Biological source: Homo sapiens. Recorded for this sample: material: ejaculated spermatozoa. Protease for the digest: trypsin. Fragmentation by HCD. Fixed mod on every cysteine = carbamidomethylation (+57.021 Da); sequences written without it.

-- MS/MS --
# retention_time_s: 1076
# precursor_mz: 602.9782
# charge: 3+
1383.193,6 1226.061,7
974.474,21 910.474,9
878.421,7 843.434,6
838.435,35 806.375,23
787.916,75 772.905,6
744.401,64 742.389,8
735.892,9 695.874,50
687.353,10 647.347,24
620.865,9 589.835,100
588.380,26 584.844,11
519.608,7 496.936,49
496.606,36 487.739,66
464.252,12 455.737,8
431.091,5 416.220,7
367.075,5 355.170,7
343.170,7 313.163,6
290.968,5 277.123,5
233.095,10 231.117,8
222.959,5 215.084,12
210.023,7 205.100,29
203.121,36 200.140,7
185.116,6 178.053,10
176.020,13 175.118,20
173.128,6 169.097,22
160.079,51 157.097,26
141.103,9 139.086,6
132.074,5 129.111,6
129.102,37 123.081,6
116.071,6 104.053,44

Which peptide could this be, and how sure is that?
{"MTSPPDYRVGDKIATR": "firm"}

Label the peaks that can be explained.
175.118 y1, 588.380 y5, 589.835 y10^2, 647.347 y11^2, 695.874 y12^2, 744.401 y13^2, 496.606 y13^3, 787.916 y14^2, 838.435 y15^2, 233.095 b2, 735.892 y13-NH3^2, 215.084 b2-H2O, 205.100 a2, 129.102 internal-VG-CO, 157.097 internal-VG, 104.053 immonium M, 496.936 y13^3 isotope